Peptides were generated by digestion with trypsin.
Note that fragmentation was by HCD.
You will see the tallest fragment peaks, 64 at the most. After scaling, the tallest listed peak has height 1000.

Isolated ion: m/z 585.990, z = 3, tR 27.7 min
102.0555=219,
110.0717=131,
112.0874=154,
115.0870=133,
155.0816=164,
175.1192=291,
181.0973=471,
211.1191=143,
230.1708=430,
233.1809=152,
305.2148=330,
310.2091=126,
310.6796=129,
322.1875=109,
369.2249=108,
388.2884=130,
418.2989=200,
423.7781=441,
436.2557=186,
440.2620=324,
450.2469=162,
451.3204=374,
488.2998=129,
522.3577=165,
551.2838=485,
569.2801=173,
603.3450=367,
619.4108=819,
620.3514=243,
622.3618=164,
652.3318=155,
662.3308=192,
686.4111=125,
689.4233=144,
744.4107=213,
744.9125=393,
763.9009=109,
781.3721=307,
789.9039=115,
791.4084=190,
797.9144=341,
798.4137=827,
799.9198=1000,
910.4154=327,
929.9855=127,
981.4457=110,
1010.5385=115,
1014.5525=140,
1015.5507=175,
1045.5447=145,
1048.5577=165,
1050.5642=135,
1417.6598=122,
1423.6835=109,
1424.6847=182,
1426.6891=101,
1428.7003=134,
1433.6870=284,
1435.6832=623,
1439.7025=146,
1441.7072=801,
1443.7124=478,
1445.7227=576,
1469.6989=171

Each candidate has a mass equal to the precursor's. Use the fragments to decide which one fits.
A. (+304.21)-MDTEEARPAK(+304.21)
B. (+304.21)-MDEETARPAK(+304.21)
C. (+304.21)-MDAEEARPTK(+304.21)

A - (+304.21)-MDTEEARPAK(+304.21).

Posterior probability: 0.99
Peaks accounted for: 102.0555 = imm E | 112.0874 = imm R-NH3 | 305.2148 = intact tag | 310.2091 = y3 2+ | 423.7781 = y5 2+ | 436.2557 = b1 | 451.3204 = y1 | 488.2998 = y6 2+ | 522.3577 = y2 | 551.2838 = b2 | 569.2801 = b7 2+ | 603.3450 = y8 2+ | 619.4108 = y3 | 652.3318 = b3 | 781.3721 = b4 | 910.4154 = b5 | 981.4457 = b6